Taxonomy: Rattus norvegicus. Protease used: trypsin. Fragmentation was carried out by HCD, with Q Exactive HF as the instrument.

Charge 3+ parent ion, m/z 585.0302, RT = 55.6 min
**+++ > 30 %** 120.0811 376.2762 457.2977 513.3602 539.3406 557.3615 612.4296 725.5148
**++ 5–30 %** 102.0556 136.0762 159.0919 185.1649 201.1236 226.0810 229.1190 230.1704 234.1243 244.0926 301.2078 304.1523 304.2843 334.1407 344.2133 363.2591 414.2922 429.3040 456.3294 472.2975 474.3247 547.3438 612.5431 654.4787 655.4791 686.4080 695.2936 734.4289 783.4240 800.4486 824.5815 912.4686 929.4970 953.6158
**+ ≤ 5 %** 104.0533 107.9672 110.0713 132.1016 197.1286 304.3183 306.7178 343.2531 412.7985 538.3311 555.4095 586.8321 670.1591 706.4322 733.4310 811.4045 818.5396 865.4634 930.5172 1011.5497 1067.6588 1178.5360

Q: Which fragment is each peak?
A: 376.28 = y1, 539.34 = y2, 686.41 = y3, 800.45 = y4, 929.50 = y5, 301.21 = b1, 414.29 = b2, 513.36 = b3, 612.43 = b4, 725.51 = b5, 824.58 = b6, 953.62 = b7, 1067.66 = b8, 783.42 = y4-NH3, 912.47 = y5-NH3, 201.12 = int. VE-CO, 226.08 = int. EN-H2O, 229.12 = int. VE, 244.09 = int. EN, 102.06 = Imm-E, 120.08 = Imm-F, 136.08 = Imm-Y, 230.17 = tag ion

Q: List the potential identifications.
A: (tmt)-ALVVLVENFYK(tmt)
How sure: 99%

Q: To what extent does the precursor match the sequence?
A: Theoretical m/z 585.0270; mass error +5.5 ppm.

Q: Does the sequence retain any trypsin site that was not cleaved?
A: Zero.